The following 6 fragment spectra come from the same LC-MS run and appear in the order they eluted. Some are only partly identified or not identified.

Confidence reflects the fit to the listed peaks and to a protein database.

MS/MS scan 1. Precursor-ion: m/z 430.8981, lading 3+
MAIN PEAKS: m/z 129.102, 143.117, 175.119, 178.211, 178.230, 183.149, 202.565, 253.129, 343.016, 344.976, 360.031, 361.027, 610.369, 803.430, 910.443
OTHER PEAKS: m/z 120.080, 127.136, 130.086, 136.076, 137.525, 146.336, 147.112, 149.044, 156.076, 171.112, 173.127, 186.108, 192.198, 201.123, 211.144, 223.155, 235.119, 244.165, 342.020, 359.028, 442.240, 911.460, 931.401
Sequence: no reliable match

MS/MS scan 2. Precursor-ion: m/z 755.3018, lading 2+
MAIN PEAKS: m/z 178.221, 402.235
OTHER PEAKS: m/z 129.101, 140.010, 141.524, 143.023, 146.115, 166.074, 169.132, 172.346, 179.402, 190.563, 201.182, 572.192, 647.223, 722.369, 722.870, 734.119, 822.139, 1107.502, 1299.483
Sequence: not identified

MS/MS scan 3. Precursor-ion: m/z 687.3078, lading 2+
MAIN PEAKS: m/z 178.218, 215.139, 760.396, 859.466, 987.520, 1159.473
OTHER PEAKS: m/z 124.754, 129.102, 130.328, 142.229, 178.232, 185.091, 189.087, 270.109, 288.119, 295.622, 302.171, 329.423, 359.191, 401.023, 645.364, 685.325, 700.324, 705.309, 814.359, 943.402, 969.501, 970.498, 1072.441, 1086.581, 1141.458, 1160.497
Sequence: none found

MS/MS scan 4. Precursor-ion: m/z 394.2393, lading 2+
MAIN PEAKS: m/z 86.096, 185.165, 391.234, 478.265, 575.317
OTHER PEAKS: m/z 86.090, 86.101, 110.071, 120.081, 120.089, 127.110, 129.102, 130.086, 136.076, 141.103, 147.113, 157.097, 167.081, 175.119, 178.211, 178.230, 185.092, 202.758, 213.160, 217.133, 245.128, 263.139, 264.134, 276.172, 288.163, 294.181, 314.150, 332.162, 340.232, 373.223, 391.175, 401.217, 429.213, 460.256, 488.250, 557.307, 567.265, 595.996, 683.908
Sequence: VIPSPFK, probability 0.90
Mods: none
Intensity explained: 86%
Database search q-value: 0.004
Peak assignments:
86.096 imm L/I
120.081 imm F
129.102 y1-H2O
130.086 y1-NH3
147.113 y1
157.097 internal PS-CO
167.081 internal PS-H2O
185.092 internal PS
185.165 a2
213.160 b2
217.133 internal PF-CO
245.128 internal PF
276.172 y2-H2O
288.163 y5^2
294.181 y2
314.150 internal SPF-H2O
332.162 internal SPF
373.223 y3-H2O
391.234 y3
429.213 internal PSPF
460.256 y4-H2O
478.265 y4
557.307 y5-H2O
575.317 y5

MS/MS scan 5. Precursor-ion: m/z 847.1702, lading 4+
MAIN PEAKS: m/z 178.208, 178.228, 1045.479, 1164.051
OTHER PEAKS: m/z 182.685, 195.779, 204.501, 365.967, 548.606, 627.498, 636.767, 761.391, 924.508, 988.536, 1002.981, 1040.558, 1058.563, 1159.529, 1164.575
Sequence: no confident match

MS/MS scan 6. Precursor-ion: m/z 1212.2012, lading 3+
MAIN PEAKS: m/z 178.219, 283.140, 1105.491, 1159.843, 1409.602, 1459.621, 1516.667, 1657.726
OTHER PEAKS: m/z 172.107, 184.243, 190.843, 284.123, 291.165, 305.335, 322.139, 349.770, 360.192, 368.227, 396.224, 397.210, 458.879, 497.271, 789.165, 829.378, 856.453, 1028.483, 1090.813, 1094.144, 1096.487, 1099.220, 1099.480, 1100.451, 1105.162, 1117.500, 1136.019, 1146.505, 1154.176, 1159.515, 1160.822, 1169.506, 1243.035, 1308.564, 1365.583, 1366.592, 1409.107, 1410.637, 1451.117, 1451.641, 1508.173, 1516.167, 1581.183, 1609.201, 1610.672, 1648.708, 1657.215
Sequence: unassigned

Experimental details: The sample derives from Homo sapiens. The sample: strain: HEK293T; material: cells; genotype: mysterin RING finger and ATPase mutant (H4014N/K2426A/K2775A) overexpression; extract: K-ε-GG ubiquitin remnant peptide enrichment. Proteins were cut into peptides with trypsin. The peptide ions were fragmented by HCD; the mass spectrometer was Orbitrap Fusion Lumos.